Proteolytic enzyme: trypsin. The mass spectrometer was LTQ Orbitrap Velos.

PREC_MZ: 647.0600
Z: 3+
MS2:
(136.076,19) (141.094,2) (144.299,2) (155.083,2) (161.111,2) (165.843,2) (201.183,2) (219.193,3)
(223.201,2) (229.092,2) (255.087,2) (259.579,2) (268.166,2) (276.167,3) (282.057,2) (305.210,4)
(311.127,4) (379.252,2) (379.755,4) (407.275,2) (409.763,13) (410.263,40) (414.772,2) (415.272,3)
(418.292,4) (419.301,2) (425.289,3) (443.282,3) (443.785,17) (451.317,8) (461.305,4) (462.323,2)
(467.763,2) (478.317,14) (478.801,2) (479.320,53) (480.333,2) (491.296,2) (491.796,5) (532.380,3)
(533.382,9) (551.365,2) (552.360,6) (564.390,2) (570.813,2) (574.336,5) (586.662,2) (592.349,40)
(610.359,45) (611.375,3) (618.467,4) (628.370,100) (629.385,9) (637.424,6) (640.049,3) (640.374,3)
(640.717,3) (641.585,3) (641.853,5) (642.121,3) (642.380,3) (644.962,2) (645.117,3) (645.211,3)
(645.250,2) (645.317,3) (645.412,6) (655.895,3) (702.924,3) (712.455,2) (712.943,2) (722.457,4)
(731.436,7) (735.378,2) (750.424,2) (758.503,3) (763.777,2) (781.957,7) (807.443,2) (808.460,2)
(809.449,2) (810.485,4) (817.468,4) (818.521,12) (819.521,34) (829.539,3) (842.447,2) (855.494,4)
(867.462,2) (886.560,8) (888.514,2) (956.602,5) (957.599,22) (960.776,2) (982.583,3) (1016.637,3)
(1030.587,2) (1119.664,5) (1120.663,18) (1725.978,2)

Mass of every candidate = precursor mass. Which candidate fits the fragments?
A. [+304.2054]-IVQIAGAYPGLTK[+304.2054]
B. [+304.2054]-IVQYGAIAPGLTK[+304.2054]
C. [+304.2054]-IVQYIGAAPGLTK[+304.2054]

The answer is A. The matched b and y ions number 14 for A, 8 for B and 8 for C.

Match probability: 0.99
Peak assignments: y1 451.317, y2 552.360, y4 722.457, y5 819.521, y5++ 410.263, y6 982.583, y6++ 491.796, b1 418.292, b3 645.412, b4 758.503, b5 829.539, b6 886.560, b7 957.599, b8 1120.663, internal-PGL 268.166, immonium Y 136.076, cleaved tag 305.210